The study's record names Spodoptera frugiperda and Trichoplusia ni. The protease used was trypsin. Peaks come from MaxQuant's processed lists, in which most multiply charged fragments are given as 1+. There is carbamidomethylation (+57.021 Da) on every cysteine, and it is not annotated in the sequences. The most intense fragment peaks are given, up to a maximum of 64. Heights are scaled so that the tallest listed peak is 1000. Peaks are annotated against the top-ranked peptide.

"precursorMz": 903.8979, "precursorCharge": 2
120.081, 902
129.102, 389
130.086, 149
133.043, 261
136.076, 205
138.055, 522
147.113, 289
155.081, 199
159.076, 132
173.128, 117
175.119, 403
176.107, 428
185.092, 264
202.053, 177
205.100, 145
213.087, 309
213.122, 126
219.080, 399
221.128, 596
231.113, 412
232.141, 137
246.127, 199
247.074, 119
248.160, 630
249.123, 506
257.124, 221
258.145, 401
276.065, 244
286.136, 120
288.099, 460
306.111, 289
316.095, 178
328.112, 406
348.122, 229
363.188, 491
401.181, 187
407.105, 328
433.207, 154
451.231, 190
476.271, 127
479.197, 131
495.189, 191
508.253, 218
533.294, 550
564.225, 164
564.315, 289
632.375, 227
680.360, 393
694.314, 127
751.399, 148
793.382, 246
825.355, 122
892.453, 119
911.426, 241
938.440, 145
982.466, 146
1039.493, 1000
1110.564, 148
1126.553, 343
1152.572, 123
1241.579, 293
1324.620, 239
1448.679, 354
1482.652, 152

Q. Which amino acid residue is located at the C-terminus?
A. Lysine, K.

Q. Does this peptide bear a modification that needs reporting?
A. No.

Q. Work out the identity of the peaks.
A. 120.081 is imm F, 129.102 is y1-H2O, 130.086 is y1-NH3, 133.043 is imm C(cam), 147.113 is y1, 221.128 is a2, 231.113 is b2-H2O, 248.160 is y2, 249.123 is b2, 348.122 is int(TMD), 363.188 is y3, 407.105 is int(MDC), 433.207 is int(FGID), 476.271 is y4, 495.189 is b4, 533.294 is y5, 680.360 is y6, 751.399 is y7, 911.426 is y8, 982.466 is y9, 1039.493 is y10, 1152.572 is y11

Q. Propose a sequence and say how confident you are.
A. FTMDCIGACAFGIDTK (prob. 0.99)

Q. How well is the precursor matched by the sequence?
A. Calc. m/z 903.8966, error +1.4 ppm.

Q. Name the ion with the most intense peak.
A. m/z 1039.493: y10, the last 10 residues (GACAFGIDTK), charge 1+.